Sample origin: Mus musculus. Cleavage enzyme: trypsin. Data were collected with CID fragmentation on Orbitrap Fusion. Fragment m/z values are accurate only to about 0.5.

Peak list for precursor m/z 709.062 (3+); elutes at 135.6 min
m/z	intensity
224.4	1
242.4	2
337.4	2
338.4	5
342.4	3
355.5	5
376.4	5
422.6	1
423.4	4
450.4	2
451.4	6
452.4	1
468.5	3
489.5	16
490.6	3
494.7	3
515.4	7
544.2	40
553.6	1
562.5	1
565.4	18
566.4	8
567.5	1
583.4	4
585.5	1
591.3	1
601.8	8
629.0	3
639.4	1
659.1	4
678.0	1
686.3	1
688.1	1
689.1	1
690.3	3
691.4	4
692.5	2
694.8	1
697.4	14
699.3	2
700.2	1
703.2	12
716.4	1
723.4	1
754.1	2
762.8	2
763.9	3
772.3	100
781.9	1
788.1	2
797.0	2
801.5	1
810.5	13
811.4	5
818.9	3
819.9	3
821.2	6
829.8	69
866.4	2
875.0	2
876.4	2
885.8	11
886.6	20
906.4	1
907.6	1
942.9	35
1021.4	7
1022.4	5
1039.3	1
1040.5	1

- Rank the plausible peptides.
  QLLIDPEDDVRDNILK[+229.1629] (99%)

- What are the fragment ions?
  y11^2 = 772.3, y12^2 = 829.8, y7^2 = 544.2, y14^2 = 942.9, b5-H2O = 565.4, y2 = 489.5, p-H2O^3 = 703.2, y13^2 = 885.8, b5-H2O M+1 = 566.4, y8^2 = 601.8, b4-NH3 = 451.4, b3-NH3 = 338.4, y1 = 376.4, b3 = 355.5, y9^2 = 659.1, b5 = 583.4, y2 M+1 = 490.6, b14^2 = 818.9, y6^2 = 494.7, b4 = 468.5, b2 = 242.4, b4-NH3 M+1 = 452.4

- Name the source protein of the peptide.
  Cadherin-2 (Cdh2, P15116), residues 757 to 772 (other genes whose proteins hold it: 1).